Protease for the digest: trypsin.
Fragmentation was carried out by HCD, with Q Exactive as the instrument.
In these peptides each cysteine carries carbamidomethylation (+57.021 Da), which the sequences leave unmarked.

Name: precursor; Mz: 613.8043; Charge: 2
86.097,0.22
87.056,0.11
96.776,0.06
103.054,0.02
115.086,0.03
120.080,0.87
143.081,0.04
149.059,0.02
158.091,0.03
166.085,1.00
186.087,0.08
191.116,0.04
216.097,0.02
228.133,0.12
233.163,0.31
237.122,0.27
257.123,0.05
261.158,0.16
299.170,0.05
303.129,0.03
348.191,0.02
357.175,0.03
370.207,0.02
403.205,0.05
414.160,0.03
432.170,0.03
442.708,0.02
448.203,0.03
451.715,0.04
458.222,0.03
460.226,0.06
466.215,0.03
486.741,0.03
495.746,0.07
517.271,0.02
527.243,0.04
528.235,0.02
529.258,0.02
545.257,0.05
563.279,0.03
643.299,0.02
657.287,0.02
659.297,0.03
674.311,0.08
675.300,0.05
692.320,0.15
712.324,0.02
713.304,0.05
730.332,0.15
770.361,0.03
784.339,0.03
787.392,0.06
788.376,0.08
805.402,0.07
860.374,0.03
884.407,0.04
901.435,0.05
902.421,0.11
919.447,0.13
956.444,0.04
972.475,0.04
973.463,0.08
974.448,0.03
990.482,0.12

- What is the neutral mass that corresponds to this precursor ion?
  1225.594 Da. Working: subtract the proton mass 1.00728 from the m/z, then multiply by 2.

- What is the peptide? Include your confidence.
  1. FLSNTELNAAF (prob. 99%)

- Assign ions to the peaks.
  immonium L/I: 86.097
immonium N: 87.056
AA-CO internal: 115.086
immonium F: 120.080
AA internal: 143.081
NA-CO internal: 158.091
y1: 166.085
NA internal: 186.087
NT internal: 216.097
LN internal: 228.133
a2: 233.163
y2: 237.122
NAA internal: 257.123
b2: 261.158
LNA internal: 299.170
SNT internal: 303.129
b3: 348.191
ELN internal: 357.175
LNAA internal: 370.207
SNTE internal: 432.170
NTEL internal: 458.222
b5: 563.279
b6-H2O: 674.311
b6-NH3: 675.300
b6: 692.320
b7-H2O: 787.392
b7-NH3: 788.376
b7: 805.402
b8-H2O: 901.435
b8-NH3: 902.421
b8: 919.447
b9-H2O: 972.475
b9-NH3: 973.463
b9: 990.482

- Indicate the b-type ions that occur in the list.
  b2, b3, b5, b6, b7, b8 and b9.

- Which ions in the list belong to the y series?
  y1 and y2.